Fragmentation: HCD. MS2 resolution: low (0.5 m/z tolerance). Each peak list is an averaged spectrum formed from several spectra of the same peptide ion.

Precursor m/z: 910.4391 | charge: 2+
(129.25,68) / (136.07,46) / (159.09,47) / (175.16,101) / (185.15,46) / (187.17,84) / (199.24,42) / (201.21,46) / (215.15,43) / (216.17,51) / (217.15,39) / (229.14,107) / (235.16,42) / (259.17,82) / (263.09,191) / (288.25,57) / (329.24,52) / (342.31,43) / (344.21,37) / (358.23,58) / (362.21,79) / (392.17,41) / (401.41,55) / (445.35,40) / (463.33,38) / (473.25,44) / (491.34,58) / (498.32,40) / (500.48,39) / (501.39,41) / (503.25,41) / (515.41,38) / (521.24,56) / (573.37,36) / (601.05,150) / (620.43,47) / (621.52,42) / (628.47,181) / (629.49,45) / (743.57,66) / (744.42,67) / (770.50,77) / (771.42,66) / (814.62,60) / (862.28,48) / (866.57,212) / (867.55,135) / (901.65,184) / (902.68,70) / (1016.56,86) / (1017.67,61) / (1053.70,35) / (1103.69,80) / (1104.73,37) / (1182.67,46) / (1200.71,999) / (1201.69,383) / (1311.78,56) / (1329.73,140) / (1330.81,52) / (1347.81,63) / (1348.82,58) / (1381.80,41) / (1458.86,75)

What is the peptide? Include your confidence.
1. FDVEEPSDSADQVLLR (almost certain)

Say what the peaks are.
175.16 [y1] | 288.25 [y2] | 401.41 [y3] | 500.48 [y4] | 628.47 [y5] | 743.57 [y6] | 814.62 [y7] | 1016.56 [y9] | 1103.69 [y10] | 1200.71 [y11] | 601.05 [y11(2+)] | 1329.73 [y12] | 1458.86 [y13] | 263.09 [b2] | 362.21 [b3] | 491.34 [b4] | 620.43 [b5] | 1182.67 [y11-18] | 1311.78 [y12-18] | 344.21 [b3-18] | 473.25 [b4-18] | 235.16 [a2] | 463.33 [a4] | 629.49 [y5 isotope] | 1017.67 [y9 isotope] | 1104.73 [y10 isotope] | 1201.69 [y11 isotope] | 1330.81 [y12 isotope]

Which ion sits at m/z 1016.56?
The identity of the m/z 1016.56 peak is y9: the last 9 residues (DSADQVLLR), charge 1+.

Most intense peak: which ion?
m/z 1200.71 corresponds to y11, i.e. the last 11 residues (PSDSADQVLLR), charge 1+.

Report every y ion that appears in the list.
y1, y2, y3, y4, y5, y6, y7, y9, y10, y11, y12 and y13.

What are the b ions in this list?
b2, b3, b4 and b5.